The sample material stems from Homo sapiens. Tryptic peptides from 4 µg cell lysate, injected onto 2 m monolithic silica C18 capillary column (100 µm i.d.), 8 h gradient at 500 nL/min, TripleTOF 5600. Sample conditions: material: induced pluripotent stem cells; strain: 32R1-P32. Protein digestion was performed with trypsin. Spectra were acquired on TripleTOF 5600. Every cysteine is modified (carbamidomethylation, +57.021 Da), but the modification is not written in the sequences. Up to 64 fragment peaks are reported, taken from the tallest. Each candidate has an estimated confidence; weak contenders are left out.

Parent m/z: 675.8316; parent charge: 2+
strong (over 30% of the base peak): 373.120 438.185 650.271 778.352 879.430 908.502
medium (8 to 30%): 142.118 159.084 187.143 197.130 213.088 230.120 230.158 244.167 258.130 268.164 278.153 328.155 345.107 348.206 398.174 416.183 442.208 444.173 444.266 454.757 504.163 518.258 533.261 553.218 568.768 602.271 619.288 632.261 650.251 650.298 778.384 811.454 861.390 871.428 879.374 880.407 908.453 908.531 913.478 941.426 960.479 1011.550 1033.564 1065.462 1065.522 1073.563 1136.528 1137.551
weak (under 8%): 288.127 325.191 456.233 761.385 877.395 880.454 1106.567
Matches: {"LTAWTKPDCMK": 0.99}
Modified residues: only the fixed ones
Theoretical neutral mass: 1349.6472 Da
Explained intensity: 38%
Backbone bonds with an ion: 7 of 10
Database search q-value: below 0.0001
Species: Homo sapiens
Precursor neutral mass: 1349.649 Da
Fragment assignments: y5+ 650.271, y6+ 778.352, y3+ 438.185, internal-PDC 373.120, y9+ 1136.528, y9++ 568.768, b2-H2O+ 197.130, b3-H2O+ 268.164, internal-PDCM 504.163, y10++ 619.288, b8+ 913.478, y2+ 278.153, y5-H2O+ 632.261, y4+ 553.218, a2+ 187.143, y7-H2O+ 861.390